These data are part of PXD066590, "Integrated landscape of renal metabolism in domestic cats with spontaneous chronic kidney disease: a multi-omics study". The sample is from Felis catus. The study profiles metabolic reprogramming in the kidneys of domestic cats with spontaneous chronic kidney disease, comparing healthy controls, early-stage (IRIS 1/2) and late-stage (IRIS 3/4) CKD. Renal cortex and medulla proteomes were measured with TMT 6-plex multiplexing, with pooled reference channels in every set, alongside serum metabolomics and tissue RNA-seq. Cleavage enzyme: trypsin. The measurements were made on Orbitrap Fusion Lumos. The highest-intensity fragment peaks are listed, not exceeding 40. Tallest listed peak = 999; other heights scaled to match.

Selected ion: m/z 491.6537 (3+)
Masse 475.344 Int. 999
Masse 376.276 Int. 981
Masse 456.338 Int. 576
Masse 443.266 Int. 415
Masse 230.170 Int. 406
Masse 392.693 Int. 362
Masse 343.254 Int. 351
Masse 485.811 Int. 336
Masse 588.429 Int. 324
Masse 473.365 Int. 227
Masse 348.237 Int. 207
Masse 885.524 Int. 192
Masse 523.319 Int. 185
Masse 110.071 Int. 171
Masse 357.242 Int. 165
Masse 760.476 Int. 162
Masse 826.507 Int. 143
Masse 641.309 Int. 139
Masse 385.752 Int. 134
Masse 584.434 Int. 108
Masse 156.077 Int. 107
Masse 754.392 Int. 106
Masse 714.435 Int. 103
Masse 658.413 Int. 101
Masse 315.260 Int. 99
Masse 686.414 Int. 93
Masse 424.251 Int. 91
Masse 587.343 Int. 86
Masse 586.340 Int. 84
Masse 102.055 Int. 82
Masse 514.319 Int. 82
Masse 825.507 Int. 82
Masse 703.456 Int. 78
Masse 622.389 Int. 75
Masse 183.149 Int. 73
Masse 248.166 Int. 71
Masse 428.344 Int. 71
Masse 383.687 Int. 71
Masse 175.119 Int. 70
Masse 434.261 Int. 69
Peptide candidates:
1) LIK(+229.16)EGDIVK(+229.16) (secure)
PTMs: a TMT 6/10/11-plex tag on K3 and a TMT 6/10/11-plex tag on K9
Precursor error: +0.9 ppm
Explained intensity: 52%
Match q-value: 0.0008
Neutral mass: 1471.939 Da
Order not shown by the fragments: L1-K3
Matched peaks: {"102.055": "E immonium", "230.170": "cleaved tag", "348.237": "b4-H2O^2+", "357.242": "b4^2+", "376.276": "y1", "385.752": "b5^2+", "434.261": "b6-H2O^2+", "443.266": "b6^2+", "475.344": "y2", "584.434": "b3", "588.429": "y3", "703.456": "y4", "760.476": "y5", "885.524": "b6"}